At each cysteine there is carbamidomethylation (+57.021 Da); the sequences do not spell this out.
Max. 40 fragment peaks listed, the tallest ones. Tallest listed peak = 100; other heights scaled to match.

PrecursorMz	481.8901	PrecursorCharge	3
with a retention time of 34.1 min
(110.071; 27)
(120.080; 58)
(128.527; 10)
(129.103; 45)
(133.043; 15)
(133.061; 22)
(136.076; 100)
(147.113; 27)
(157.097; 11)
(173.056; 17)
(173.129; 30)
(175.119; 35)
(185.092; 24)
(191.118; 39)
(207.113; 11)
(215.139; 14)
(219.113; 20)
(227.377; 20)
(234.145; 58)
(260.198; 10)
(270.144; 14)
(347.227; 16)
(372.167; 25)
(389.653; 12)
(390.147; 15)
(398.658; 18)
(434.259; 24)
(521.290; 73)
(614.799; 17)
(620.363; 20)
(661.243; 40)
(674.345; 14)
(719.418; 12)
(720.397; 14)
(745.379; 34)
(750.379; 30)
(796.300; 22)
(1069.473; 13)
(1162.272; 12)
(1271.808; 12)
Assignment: SFHCEYVSSLSK (99%)
PTMs: only the fixed ones
Calculated mass: 1442.6500 Da
Share of listed intensity explained: 52%
Organism: Homo sapiens
Measured neutral mass: 1442.648 Da
Order not fixed by the main ion series: S1-H3, C4-E5
Fragment annotation: H immonium = 110.071; F immonium = 120.080; y1-H2O = 129.103; C(cam) immonium = 133.043; Y immonium = 136.076; y1 = 147.113; a2 = 207.113; y2 = 234.145; y3 = 347.227; b3 = 372.167; y4 = 434.259; y5 = 521.290; y6 = 620.363; b5 = 661.243

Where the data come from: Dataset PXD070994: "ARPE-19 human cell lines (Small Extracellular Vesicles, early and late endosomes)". Taxonomy: Homo sapiens. Sample details: strain: ARPE-19; material: late endosomes; genotype: wild type. The sample was digested using trypsin. Tandem mass spectra were obtained on Q Exactive HF.